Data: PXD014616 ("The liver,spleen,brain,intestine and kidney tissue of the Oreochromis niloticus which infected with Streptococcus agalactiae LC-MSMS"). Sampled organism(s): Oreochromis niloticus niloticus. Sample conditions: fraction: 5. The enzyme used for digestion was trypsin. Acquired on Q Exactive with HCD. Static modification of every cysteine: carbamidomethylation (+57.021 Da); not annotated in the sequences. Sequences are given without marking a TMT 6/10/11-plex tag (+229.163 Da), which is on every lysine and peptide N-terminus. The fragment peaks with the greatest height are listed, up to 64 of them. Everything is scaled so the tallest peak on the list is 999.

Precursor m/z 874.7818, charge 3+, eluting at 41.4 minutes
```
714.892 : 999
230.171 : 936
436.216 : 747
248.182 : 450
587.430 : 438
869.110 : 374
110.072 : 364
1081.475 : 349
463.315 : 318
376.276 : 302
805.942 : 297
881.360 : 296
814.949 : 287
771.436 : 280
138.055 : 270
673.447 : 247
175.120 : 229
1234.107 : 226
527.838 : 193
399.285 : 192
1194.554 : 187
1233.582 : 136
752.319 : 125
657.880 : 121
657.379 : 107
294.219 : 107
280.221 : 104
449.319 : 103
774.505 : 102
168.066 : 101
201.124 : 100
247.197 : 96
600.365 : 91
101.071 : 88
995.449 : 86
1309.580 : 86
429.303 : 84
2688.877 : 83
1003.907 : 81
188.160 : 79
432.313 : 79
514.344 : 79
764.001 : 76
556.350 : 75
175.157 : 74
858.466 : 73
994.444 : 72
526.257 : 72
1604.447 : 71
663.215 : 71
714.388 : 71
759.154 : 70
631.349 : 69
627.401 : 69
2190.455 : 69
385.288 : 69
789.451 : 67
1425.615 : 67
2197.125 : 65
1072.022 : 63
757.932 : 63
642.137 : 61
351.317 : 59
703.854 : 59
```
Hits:
#1 KPIQEGSDDISIESNDSSSR (almost certain)
Chemical formula: C102[13C]8H182N28[15N]2O43
Calculated mass: 2621.3186 Da
Intensity explained: 62%
Bond coverage: 13 of 19
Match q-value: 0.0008
Protein match: Myosin light chain kinase, smooth muscle (MYLK, A0A669DNV4)
Observed mass: 2621.324 Da
Order not fixed by the main ion series: P2-I3, S7-D8, S14-D16
Fragment assignments:
- 175.12: y(1)
- 436.22: y(4)
- 752.32: y(7)
- 881.36: y(8)
- 994.44: y(9)
- 1081.48: y(10)
- 1194.55: y(11)
- 1309.58: y(12)
- 587.43: b(1)
- 294.22: b(1)++
- 399.29: b(3)++
- 463.32: b(4)++
- 527.84: b(5)++
- 556.35: b(6)++
- 657.38: b(8)++
- 714.89: b(9)++
- 771.44: b(10)++
- 814.95: b(11)++
- 805.94: b(11)-H2O++
- 869.11: p-NH3+++
- 201.12: internal-IS
- 101.07: Imm-Q
- 230.17: cleaved tag
- 657.88: b(8)++ isotope
- 995.45: y(9) isotope